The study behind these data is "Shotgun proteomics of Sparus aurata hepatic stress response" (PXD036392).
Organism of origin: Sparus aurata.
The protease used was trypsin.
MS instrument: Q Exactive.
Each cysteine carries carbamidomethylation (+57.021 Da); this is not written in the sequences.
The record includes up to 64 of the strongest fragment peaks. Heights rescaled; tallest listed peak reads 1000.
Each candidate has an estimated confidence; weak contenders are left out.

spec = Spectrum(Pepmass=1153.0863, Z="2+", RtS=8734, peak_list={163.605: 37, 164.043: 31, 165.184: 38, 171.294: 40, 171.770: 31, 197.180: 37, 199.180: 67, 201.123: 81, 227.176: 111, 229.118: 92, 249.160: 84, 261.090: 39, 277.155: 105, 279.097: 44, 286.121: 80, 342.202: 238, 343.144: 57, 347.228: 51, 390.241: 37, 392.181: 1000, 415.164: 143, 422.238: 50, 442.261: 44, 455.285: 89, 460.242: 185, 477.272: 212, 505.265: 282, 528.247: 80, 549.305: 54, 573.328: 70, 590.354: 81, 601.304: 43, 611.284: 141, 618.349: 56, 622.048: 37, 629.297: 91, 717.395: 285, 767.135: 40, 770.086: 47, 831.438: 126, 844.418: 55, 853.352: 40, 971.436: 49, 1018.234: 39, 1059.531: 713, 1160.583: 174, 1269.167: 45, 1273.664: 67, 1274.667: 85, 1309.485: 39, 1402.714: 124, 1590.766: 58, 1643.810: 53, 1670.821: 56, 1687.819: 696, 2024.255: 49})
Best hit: LYDLLPGMELTPMNPAAMSLK (99%)
PTMs: none
Formula: C103H169N23O30S3
Monoisotopic mass: 2304.1568 Da
Precursor mass error: +0.5 ppm
Explained intensity: 80%
Backbone bonds with an ion: 13 of 20
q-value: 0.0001
Source protein: APOBEC1 complementation factor (A1CF, A0A671WUU6)
Location: 438-458
Taxon: Sparus aurata
Measured neutral mass: 2304.158 Da
Identified fragments: {"int LL-CO": 199.180, "int SL": 201.123, "int LL": 227.176, "int DL": 229.118, "a2": 249.160, "int ME": 261.090, "b2": 277.155, "int YD": 279.097, "int PGM": 286.121, "int DLL": 342.202, "int PMN": 343.144, "y3": 347.228, "b3": 392.181, "int PGME": 415.164, "a4": 477.272, "b4": 505.265, "int PGMEL": 528.247, "y5": 549.305, "a5": 590.354, "b5": 618.349, "int PGMELT": 629.297, "y7": 717.395, "y8": 831.438, "y16^2+": 844.418, "y10": 1059.531, "y11": 1160.583, "y12": 1273.664, "y12 M+1": 1274.667, "y13": 1402.714, "y15": 1590.766, "y16": 1687.819}